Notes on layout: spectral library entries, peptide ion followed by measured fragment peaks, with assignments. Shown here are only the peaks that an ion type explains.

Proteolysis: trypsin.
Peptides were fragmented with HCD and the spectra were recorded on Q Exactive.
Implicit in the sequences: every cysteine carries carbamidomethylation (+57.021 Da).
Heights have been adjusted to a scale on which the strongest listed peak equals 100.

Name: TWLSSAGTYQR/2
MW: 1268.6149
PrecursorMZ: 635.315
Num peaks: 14
129.066 20 internal AG
136.076 4 immonium Y
159.092 12 immonium W
173.128 5 internal LS-CO
175.119 10 y1
201.123 5 internal LS
260.139 88 a2
286.152 5 y2-NH3
288.134 100 b2
624.312 19 y5
695.349 17 y6
782.376 28 y7
869.410 79 y8
982.494 69 y9
Probability: 0.99

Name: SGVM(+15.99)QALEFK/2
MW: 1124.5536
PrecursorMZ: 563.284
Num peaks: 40
84.081 25 immonium K-NH3
86.096 7 immonium L/I
101.071 6 immonium Q
102.055 6 immonium E
117.066 10 a2
120.081 18 immonium F
129.102 54 y1-H2O
130.086 26 y1-NH3
145.061 22 b2
147.113 56 y1
157.097 11 internal GV
185.128 6 internal AL
216.134 6 a3
226.118 12 b3-H2O
243.133 10 internal LE
244.129 73 b3
247.110 11 internal VM(+15.99)
276.101 30 internal M(+15.99)Q
276.170 10 y2-H2O
294.181 100 y2
304.131 6 internal GVM(+15.99)
314.171 7 internal ALE
347.140 19 internal M(+15.99)QA
391.164 18 b4
405.213 30 y3-H2O
409.724 14 y7-CH4SO++
423.222 29 y3
433.211 7 y7-NH3++
441.723 27 y7++
460.222 9 internal M(+15.99)QAL
502.198 5 b5-NH3
531.282 9 p-CH4SO++
536.306 27 y4
590.257 9 b6
607.345 51 y5
717.391 16 y6-H2O
718.381 39 y6-NH3
735.402 39 y6
818.440 46 y7-CH4SO
882.439 49 y7
Probability: 0.99